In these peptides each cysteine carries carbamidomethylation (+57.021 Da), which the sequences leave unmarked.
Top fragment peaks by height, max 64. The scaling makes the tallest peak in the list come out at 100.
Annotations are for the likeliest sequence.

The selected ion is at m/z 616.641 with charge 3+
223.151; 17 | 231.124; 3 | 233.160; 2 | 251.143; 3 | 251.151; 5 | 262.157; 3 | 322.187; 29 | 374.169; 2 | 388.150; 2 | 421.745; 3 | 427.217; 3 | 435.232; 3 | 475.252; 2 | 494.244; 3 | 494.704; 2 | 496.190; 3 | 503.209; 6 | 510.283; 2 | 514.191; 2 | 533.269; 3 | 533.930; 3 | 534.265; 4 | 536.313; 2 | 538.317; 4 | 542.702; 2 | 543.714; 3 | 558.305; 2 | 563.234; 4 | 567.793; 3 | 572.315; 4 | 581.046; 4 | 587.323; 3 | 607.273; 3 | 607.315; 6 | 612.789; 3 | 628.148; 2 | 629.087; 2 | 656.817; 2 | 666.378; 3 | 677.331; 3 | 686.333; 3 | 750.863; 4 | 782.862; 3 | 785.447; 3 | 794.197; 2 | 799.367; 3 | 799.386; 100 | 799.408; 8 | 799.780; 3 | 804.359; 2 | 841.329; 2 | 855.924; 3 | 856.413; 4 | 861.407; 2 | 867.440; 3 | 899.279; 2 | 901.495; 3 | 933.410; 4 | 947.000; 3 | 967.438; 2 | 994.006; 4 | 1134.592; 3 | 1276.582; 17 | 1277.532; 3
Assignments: y2 +FR 322.187; y4 +PD 534.265; y6++ +YR 427.217; y10++ 686.333; y11++ +E 750.863; y12++ +P 799.386; y13++ +I 855.924; b2 +HI 251.151; y10-H2O++ 677.331; a2 223.151; internal PEF 374.169; internal PEFE 503.209
Proposed peptide: HIPEFEIEYRPDFR 0.99
Modifications: none
Formula: C86H122N22O24
Share of listed intensity explained: 51%
Organism: Candidatus Lokiarchaeum
Order taken from the database: F5-E8, Y9-R10, P11-D12, F13-R14

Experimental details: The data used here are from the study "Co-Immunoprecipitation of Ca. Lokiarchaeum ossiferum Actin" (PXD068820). The sample is from Candidatus Lokiarchaeum ossiferum. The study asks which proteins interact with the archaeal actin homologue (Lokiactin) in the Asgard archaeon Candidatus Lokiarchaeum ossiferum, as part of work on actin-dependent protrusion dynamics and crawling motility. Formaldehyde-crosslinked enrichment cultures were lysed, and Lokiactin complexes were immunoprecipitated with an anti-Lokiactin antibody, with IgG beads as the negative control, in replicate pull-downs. Sample details: material: formaldehyde-crosslinked cell lysate; treatment: anti-Lokiactin antibody pull-down; extract: immunoprecipitation, on-bead digest. The sample was digested using trypsin. Measurements were performed with timsTOF HT as the instrument.